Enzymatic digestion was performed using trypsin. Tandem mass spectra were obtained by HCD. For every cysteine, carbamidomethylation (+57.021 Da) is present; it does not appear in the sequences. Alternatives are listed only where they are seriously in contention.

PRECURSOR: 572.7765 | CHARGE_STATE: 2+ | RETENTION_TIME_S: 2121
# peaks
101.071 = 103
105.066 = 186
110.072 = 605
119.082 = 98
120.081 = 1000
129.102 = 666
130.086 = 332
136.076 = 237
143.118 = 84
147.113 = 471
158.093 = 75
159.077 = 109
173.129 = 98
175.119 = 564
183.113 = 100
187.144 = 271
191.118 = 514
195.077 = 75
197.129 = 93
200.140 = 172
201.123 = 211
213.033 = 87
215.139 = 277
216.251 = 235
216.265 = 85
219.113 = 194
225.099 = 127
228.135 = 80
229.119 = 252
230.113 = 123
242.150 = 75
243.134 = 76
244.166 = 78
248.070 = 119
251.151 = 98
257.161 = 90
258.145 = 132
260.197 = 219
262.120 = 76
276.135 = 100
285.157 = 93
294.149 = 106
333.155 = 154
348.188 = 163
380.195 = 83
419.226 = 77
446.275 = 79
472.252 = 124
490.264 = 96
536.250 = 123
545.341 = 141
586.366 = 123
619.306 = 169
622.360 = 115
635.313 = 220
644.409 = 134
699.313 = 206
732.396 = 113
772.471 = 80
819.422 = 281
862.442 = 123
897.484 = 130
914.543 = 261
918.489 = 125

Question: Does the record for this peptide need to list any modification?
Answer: Yes, specifically oxidation on M8.

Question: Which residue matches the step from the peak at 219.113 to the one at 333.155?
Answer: The gap amounts to 114.042; the matching residue is asparagine (N) at residue mass 114.043.

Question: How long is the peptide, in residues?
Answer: Number of residues: 9.

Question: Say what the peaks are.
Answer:
imm F: 120.08
y1-H2O: 129.10
a2: 191.12
y1: 147.11
y1-NH3: 130.09
imm Y: 136.08
y5-CH4SO: 635.31
y5: 699.31
b2: 219.11
b3: 333.16
y4-CH4SO: 472.25
y4: 536.25
y7-CH4SO: 862.44
y2: 294.15
imm Q: 101.07
y2-H2O: 276.14

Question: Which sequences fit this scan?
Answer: AFNLYNQM[Oxidation]K - 99%

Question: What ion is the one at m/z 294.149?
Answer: The identity of the m/z 294.149 peak is y2: the last 2 residues (MK), charge 1+.

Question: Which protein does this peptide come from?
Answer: Pentatricopeptide repeat-containing protein 1, mitochondrial (PTCD1, O75127, Homo sapiens), residues 192 to 200.